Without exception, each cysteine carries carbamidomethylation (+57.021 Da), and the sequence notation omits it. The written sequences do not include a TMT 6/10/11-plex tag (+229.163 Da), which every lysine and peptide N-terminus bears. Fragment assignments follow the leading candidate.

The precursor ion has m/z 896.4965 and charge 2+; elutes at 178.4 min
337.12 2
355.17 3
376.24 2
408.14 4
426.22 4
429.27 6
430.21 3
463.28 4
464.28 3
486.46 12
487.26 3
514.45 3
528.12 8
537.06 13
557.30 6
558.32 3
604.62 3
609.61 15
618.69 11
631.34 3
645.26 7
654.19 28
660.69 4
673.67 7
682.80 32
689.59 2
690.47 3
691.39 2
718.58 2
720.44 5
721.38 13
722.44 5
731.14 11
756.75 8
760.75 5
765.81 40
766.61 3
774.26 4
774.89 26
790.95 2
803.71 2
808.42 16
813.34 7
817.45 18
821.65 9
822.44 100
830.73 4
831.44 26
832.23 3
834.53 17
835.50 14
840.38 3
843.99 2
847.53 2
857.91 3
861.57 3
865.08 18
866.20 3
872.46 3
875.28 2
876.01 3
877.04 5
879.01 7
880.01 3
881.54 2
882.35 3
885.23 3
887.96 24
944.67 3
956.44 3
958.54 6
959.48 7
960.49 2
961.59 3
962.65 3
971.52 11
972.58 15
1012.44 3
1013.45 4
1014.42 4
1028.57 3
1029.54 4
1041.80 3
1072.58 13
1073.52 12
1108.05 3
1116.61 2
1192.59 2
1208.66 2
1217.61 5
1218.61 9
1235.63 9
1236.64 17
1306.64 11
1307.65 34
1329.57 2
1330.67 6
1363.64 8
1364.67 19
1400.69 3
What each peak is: {"429.27": "y4", "557.30": "y6 +AG", "720.44": "y7 +Y", "958.54": "y9 +HT", "721.38": "b5", "834.53": "b6 +L", "971.52": "b7 +H", "1072.58": "b8 +T", "1235.63": "b9 +Y", "1306.64": "b10 +A", "1363.64": "b11 +G", "682.80": "b11^2", "731.14": "b12^2 +P", "817.45": "b6-17", "1217.61": "b9-18", "486.46": "b7^2 or y5", "722.44": "b5 M+1"}
Peptide call: YGASLLHTYAGPSLL
Conf.: 99%
Modified residues: only the fixed ones | Theoretical neutral mass: 1790.9770 Da | Matched intensity: 22% | Backbone bonds with an ion: 8 of 14 | Protein match: Unconventional myosin-XVIIIa (MYO18A, Q92614) | Location: 429-443 | Organism: Homo sapiens | Cleavage: one end was not made by the enzyme

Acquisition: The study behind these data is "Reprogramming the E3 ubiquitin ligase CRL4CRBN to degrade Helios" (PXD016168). Sample: Homo sapiens. The sample: run type: fraction series; strain: Jurkat; material: cells; health: T-cell acute lymphoblastic leukemia cell line; time: 4 hours; tmt channels: vehicle (DMSO) x3, ALV1 1 µM, ALV2 1 µM; fraction: 1. The digest was prepared with trypsin. The measurements used Orbitrap Fusion Lumos as the mass spectrometer and CID for fragmentation. Fragment masses are of low resolution, good to about 0.5 m/z.